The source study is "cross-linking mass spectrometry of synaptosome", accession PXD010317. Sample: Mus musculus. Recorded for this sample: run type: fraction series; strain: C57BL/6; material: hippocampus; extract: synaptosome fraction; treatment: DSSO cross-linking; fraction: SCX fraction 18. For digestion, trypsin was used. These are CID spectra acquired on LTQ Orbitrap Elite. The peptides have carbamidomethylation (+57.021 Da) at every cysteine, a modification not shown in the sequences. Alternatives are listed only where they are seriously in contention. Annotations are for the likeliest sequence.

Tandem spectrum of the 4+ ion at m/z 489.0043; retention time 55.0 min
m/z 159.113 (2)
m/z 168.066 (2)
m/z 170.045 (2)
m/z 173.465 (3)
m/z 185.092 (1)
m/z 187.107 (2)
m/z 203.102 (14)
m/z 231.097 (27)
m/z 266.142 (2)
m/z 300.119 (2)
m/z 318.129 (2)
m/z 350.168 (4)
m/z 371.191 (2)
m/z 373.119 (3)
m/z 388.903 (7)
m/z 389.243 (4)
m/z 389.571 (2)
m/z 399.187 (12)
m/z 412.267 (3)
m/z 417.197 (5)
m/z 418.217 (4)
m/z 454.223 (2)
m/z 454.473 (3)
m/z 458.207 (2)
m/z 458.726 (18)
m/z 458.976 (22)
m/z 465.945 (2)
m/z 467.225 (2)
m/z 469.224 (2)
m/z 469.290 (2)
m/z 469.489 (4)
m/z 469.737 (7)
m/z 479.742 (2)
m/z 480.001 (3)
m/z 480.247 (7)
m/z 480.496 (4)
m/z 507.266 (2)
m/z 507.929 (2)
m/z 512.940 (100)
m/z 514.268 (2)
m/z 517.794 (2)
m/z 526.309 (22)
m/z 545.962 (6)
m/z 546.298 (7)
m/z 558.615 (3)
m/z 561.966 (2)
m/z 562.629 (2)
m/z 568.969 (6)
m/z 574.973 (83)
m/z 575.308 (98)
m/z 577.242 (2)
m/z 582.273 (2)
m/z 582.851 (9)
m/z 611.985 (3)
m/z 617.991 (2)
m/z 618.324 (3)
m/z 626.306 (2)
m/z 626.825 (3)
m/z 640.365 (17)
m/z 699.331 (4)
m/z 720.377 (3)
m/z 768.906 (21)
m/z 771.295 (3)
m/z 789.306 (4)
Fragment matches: {"y13^3+": 512.940, "y15^3+ isotope": 575.308, "y15^3+": 574.973, "b2": 231.097, "y9^2+": 526.309, "y13^2+": 768.906, "y11^2+": 640.365, "a2": 203.102, "b4-H2O": 399.187, "y10^2+": 582.851, "y14^3+ isotope": 546.298, "y10^3+": 388.903, "y14^3+": 545.962, "b4": 417.197, "b7": 789.306, "y7^2+": 412.267, "b7-H2O": 771.295, "int. PCD": 373.119, "y16^3+ isotope": 618.324, "y12^2+": 720.377, "b3-H2O": 300.119, "b3": 318.129, "y16^3+": 617.991, "y8^2+": 469.290, "int. SV-CO": 159.113, "int. SV": 187.107, "y9-NH3^2+": 517.794}
Possible sequences:
1) TESVPCDINNPVRKPAR (prob. 99%)
Matched intensity: 77%
Bond coverage: 10 of 16
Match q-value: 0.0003
Protein: Kinase suppressor of Ras 2 (Ksr2, Q3UVC0)
Residues: 473-489
Measured neutral mass: 1951.988 Da
Order not shown by the fragments: P11-R17